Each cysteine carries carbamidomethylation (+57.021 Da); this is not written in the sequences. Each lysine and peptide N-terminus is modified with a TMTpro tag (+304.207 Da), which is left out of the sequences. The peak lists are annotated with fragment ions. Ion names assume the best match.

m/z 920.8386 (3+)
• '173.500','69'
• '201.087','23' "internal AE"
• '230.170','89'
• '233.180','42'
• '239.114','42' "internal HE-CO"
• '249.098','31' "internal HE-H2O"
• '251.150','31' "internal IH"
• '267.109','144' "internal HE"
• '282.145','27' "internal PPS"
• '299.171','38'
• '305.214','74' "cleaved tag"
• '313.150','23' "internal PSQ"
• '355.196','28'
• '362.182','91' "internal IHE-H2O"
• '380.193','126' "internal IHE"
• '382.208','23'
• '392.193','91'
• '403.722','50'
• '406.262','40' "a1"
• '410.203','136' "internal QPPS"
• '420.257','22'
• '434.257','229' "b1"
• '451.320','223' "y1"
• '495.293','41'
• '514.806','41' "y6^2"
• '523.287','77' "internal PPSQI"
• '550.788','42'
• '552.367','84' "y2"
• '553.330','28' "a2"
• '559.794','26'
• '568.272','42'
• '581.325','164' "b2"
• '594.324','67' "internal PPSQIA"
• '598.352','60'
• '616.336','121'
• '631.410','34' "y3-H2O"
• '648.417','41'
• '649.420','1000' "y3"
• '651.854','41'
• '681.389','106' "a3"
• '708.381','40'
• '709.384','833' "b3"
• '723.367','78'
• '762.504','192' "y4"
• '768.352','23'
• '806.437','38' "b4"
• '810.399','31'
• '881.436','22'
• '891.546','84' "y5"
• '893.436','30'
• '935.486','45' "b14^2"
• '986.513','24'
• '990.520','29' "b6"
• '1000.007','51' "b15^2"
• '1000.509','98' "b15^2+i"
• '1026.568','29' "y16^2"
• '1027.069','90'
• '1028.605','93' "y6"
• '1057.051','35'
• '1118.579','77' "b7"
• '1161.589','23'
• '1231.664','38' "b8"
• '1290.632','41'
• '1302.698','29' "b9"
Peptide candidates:
1. EFQPPSQIAESTIHEIPTK - almost certain
Chemical formula: C112[13C]14H200N26[15N]4O38; Precursor mass error: -1.9 ppm; Explained intensity: 77%; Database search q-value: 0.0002; Order taken from the database: P5-S6, E10-I13

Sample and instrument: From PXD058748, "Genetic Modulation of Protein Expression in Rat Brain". The sample is from Rattus norvegicus. The sample: material: whole brain. Protein cleavage by trypsin. Fragment spectra were generated by HCD and measured on Orbitrap Fusion.